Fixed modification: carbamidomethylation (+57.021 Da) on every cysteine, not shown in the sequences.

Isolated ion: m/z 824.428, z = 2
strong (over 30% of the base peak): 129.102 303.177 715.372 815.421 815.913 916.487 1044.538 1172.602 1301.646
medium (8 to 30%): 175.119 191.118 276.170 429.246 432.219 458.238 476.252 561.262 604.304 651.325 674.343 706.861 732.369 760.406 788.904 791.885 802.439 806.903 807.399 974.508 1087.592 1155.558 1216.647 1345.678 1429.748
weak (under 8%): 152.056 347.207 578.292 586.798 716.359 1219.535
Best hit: AFKEQQNKLEEQR (0.99)
PTMs: none; Formula: C70H114N22O24; Share of listed intensity explained: 81%; Observed mass: 1646.841 Da
Annotation: y1 175.119, a2 191.118, int(FK) 276.170, y2 303.177, b3 347.207, y3 432.219, b4-H2O 458.238, b4 476.252, y4 561.262, y9-NH3++ 578.292, y9++ 586.798, b5 604.304, y10++ 651.325, y5 674.343, y11-NH3++ 706.861, y11++ 715.372, b6 732.369, y12++ 788.904, y6 802.439, precursor-H2O++ 815.421, precursor-NH3++ 815.913, y7 916.487, b8 974.508, y8 1044.538, b9 1087.592, y9-NH3 1155.558, y9 1172.602, b10 1216.647, y10 1301.646, b11 1345.678, y11 1429.748

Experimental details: Protein cleavage by trypsin. Spectra were recorded on Orbitrap Exploris 480 using HCD fragmentation.